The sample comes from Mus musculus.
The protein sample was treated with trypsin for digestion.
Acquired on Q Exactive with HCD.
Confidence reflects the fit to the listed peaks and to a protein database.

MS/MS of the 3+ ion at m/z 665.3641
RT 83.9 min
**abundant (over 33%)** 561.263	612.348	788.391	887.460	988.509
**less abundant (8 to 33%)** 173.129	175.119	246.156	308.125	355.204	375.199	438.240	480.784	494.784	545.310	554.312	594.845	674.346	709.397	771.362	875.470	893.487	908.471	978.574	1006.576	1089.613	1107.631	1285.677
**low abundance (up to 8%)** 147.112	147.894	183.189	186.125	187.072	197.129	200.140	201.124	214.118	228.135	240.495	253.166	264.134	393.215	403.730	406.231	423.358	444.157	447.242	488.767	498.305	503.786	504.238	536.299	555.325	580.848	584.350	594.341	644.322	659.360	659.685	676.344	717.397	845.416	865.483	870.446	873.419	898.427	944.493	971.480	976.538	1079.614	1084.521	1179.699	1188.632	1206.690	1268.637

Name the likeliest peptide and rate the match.
LRVEGGPPSLTVNLGEEAR
Est. probability: 99%
Other contenders: none close

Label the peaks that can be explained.
788.391 y(7), 561.263 y(5), 612.348 b(6), 988.509 y(9), 887.460 y(8), 674.346 y(6), 893.487 b(9), 246.156 y(2), 1089.613 b(11)-H2O, 875.470 b(9)-H2O, 545.310 b(11)-H2O++, 1006.576 b(10), 355.204 b(7)++, 771.362 y(7)-NH3, 175.119 y(1), 438.240 b(9)-H2O++, 978.574 a(10), 709.397 b(7), 173.129 int(SL-CO), 1285.677 y(12), 375.199 y(3), 594.845 b(12)-H2O++, 554.312 b(11)++, 494.784 b(10)-H2O++, 200.140 int(NL-CO), 201.124 int(SL), 447.242 b(9)++, 1206.690 b(12), 504.238 y(4), 971.480 y(9)-NH3, 659.685 prec-NH3+++, 228.135 int(NL), 1188.632 y(11), 555.325 b(5), 403.730 b(8)++, 659.360 prec-H2O+++, 498.305 b(4), 594.341 b(6)-H2O, 214.118 int(VN), 584.350 a(6), 503.786 b(10)++, 186.125 int(VN-CO), 253.166 b(2)-NH3, 187.072 int(EG)

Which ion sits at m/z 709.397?
m/z 709.397 is due to b(7), that is, the first 7 residues (LRVEGGP), charge 1+.

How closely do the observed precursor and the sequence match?
Using the theoretical m/z of 665.3604, one obtains an error of +5.6 ppm.

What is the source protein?
B-cell antigen receptor complex-associated protein alpha chain (Cd79a, P11911), residues 29 to 47.